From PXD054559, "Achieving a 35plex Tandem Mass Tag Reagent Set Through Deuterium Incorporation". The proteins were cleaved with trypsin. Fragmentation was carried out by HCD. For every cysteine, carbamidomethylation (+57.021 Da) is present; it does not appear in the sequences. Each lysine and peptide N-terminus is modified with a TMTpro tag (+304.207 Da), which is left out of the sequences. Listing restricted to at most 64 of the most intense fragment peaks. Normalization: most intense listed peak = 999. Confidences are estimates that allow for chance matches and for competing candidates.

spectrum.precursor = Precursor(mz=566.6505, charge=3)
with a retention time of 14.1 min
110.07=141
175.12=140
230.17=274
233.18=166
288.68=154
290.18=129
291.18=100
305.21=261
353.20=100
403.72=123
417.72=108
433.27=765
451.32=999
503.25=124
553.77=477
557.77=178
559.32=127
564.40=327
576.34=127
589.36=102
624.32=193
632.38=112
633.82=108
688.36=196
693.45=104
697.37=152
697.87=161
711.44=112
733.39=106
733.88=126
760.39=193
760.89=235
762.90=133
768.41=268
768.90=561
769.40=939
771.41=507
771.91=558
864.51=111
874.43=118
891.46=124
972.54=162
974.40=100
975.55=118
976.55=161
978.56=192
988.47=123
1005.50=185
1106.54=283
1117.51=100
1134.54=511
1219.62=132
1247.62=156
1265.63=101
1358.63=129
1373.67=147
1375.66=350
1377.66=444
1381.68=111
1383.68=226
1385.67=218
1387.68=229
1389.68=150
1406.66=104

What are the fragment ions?
451.32 -> y1 +K, 564.40 -> y2 +I, 693.45 -> y3 +E, 864.51 -> y5 +GN, 576.34 -> b2 +RD, 288.68 -> b2(2+), 353.20 -> b3(2+) +E, 417.72 -> b4(2+) +E, 1005.50 -> b6 +GN, 503.25 -> b6(2+), 1134.54 -> b7 +E, 1247.62 -> b8 +I, 624.32 -> b8(2+), 975.55 -> y6-18, 1219.62 -> y8-18, 559.32 -> b2-17, 688.36 -> b3-17, 874.43 -> b5-17, 988.47 -> b6-17, 1117.51 -> b7-17, 1106.54 -> a7, 305.21 -> intact tag

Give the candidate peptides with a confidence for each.
RDEEGNEIK (almost certain)